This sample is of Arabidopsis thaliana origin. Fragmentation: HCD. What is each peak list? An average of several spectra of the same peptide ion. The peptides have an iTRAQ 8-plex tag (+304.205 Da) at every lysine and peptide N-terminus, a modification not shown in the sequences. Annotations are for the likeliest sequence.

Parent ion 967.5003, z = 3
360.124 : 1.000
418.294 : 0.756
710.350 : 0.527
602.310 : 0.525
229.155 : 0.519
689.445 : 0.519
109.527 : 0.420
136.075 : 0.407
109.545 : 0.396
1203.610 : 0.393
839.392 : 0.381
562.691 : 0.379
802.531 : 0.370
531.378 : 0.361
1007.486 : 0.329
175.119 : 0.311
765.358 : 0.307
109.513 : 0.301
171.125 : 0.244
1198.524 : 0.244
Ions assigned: [(175.119, "y1 +R"), (710.350, "y6"), (839.392, "y7 +E"), (1198.524, "y10 +DMI"), (418.294, "b1 +I"), (531.378, "b2 +L"), (689.445, "b4 +TG"), (802.531, "b5 +L"), (136.075, "Imm-Y")]
ID: ILTGLTDSQLENLDMIEGSEYVR
How sure: probable
Modifications: only the fixed ones | Matched intensity: 45% | Bond coverage: 8 of 22 | Protein match: Protein AIG2 B (AIG2B, Q9MBH2) | Protein positions: 67-89 | Organism: Arabidopsis thaliana